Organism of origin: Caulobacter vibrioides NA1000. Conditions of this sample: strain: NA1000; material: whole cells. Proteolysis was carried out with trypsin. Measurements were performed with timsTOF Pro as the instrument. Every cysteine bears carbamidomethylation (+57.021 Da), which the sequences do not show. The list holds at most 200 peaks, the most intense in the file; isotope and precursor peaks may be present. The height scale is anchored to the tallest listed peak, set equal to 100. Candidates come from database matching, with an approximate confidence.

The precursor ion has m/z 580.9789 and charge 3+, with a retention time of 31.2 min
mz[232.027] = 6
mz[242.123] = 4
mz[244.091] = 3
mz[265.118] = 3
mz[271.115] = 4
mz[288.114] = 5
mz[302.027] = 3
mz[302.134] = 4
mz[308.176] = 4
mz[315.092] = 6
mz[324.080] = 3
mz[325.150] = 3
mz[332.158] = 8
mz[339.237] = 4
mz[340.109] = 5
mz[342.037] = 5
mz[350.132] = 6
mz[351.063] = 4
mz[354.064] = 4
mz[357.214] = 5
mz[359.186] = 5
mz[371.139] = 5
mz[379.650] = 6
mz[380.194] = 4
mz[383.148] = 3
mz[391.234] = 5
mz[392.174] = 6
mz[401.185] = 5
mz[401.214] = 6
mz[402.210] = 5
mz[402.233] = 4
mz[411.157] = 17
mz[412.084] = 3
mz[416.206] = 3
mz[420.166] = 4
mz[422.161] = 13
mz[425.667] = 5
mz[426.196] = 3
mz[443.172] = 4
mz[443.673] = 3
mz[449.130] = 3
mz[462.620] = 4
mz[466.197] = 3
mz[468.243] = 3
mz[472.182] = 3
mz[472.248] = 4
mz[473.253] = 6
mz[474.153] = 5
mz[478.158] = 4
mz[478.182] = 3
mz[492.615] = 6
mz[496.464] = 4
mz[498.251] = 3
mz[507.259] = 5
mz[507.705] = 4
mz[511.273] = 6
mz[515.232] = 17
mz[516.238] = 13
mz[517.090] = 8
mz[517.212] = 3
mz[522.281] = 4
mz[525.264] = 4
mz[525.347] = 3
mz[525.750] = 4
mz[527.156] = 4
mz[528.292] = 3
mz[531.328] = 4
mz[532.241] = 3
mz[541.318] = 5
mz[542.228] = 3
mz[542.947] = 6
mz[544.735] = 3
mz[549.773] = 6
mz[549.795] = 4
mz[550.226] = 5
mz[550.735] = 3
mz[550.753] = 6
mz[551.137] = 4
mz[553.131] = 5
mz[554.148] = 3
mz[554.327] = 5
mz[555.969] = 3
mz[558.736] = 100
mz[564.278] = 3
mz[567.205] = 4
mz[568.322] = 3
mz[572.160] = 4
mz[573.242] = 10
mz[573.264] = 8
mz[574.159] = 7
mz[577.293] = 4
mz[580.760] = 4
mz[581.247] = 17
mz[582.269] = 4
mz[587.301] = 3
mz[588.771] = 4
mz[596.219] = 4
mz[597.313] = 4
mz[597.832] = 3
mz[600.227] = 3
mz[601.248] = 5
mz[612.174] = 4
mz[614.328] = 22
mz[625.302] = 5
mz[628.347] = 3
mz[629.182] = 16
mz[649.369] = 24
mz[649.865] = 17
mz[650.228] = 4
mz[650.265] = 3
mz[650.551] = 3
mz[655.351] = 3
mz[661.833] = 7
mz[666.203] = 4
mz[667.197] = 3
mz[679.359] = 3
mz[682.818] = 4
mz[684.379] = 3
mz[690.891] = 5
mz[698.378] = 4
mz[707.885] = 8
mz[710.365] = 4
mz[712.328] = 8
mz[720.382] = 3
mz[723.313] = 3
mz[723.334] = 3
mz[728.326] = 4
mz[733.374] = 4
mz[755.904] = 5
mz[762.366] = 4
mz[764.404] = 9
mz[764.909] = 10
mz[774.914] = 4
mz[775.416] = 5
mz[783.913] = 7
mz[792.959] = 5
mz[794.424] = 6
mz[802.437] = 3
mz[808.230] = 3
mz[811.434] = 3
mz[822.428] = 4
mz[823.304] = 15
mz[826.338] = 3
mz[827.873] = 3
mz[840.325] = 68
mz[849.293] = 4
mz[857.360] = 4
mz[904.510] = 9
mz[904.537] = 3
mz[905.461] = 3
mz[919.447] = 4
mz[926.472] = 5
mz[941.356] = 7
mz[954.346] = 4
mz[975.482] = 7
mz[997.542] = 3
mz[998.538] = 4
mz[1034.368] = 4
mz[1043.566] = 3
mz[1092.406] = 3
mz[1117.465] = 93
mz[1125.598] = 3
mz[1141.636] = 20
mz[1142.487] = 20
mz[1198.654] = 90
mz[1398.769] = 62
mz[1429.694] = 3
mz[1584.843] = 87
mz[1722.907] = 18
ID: GVGETVGVVTLDGRPER, confident
Mods: none | Elemental formula: C73H125N23O26 | Organism: Caulobacter vibrioides | Precursor neutral mass: 1739.915 Da | Residues whose order the peaks leave open: G1-V2, T10-D12, G13-R14, P15-E16
Labelled peaks:
* 1198.65 = y11+
* 1584.84 = y15+
* 1398.77 = y13+
* 649.37 = y12++
* 614.33 = y5+
* 1141.64 = y10+
* 649.87 = y12++ M+1
* 764.91 = y14++ M+1
* 764.40 = y14++
* 712.33 = y6-NH3+
* 783.91 = b16++
* 401.21 = y3+
* 357.21 = internal TVGV
* 690.89 = y13-H2O++
* 775.42 = b16-H2O++ M+1
* 926.47 = y8-NH3+
* 755.90 = y14-NH3++
* 472.25 = y8++
* 774.91 = b16-H2O++
* 525.26 = b6-H2O+
* 597.31 = y5-NH3+
* 325.15 = b4-H2O+
* 426.20 = b5-H2O+